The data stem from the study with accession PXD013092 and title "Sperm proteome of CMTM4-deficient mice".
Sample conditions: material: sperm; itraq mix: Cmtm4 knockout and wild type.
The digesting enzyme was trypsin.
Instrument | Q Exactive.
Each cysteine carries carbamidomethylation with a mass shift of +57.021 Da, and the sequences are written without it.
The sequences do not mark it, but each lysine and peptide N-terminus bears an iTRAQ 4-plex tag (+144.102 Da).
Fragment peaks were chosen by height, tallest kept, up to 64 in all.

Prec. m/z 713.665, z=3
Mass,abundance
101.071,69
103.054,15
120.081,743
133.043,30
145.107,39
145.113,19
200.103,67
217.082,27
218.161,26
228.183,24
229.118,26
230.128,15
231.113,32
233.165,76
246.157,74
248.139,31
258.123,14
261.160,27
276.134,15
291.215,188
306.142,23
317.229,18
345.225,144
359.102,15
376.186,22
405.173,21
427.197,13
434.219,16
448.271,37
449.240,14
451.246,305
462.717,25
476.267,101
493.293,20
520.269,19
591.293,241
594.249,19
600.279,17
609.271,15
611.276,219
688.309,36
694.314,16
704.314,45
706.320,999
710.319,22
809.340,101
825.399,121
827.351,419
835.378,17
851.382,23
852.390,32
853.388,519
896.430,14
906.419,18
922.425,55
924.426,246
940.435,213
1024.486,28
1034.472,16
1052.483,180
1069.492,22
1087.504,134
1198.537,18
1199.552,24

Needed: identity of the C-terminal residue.
Lysine (K)

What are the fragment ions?
m/z 291.215: y1 +K
m/z 451.246: y2 +C
m/z 611.276: y3 +C
m/z 306.142: y3²⁺
m/z 827.351: y5 +DT
m/z 940.435: y6 +L
m/z 1087.504: y7 +F
m/z 246.157: b1 +T
m/z 345.225: b2 +V
m/z 476.267: b3 +M
m/z 591.293: b4 +D
m/z 706.320: b5 +D
m/z 853.388: b6 +F
m/z 924.426: b7 +A
m/z 1052.483: b8 +Q
m/z 1199.552: b9 +F
m/z 434.219: y2-NH3
m/z 594.249: y3-NH3
m/z 694.314: y4-H2O
m/z 809.340: y5-H2O
m/z 405.173: y5-H2O²⁺
m/z 922.425: y6-H2O
m/z 1069.492: y7-H2O
m/z 1198.537: y8-NH3
m/z 688.309: b5-H2O
m/z 835.378: b6-H2O
m/z 906.419: b7-H2O
m/z 1034.472: b8-H2O
m/z 218.161: a1
m/z 317.229: a2
m/z 448.271: a3
m/z 825.399: a6
m/z 896.430: a7
m/z 1024.486: a8
m/z 200.103: AQ internal
m/z 217.082: DT internal
m/z 229.118: LD internal
m/z 233.165: FL-CO internal
m/z 248.139: QF-CO internal
m/z 261.160: FL internal
m/z 276.134: QF internal
m/z 376.186: FLD internal
m/z 101.071: Imm-Q
m/z 120.081: Imm-F
m/z 133.043: Imm-C(cam)

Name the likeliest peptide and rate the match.
TVMDDFAQFLDTCCK (0.99)